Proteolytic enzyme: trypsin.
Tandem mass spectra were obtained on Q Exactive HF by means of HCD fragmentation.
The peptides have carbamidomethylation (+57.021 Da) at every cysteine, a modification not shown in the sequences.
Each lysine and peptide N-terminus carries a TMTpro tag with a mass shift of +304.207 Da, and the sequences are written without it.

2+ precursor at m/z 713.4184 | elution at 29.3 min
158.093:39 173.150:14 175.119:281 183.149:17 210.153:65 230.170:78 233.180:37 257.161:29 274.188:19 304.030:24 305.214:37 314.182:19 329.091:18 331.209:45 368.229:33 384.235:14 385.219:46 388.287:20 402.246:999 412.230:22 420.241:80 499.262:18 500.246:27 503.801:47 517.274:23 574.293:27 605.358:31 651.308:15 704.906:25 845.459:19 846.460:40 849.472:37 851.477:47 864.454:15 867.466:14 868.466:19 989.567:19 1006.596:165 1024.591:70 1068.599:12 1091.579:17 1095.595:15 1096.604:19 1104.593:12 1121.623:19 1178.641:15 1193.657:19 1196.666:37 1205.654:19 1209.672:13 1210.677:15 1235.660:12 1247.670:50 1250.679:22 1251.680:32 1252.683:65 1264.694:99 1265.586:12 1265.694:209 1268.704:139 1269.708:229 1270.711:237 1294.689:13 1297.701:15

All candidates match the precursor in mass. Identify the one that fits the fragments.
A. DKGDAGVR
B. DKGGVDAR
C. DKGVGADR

DKGDAGVR (A). Ion matches (b and y): 10 for A, 6 for B and 6 for C.

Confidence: secure, 99%
Fragment matches:
175.119  y(1)
274.188  y(2)
331.209  y(3)
402.246  y(4)
517.274  y(5)
574.293  y(6)
1006.596  y(7)
503.801  y(7)^2+
420.241  b(1)
1024.591  b(4)
158.093  y(1)-NH3
257.161  y(2)-NH3
314.182  y(3)-NH3
384.235  y(4)-H2O
385.219  y(4)-NH3
499.262  y(5)-H2O
500.246  y(5)-NH3
989.567  y(7)-NH3
704.906  p-NH3^2+
605.358  int. KGD
305.214  cleaved tag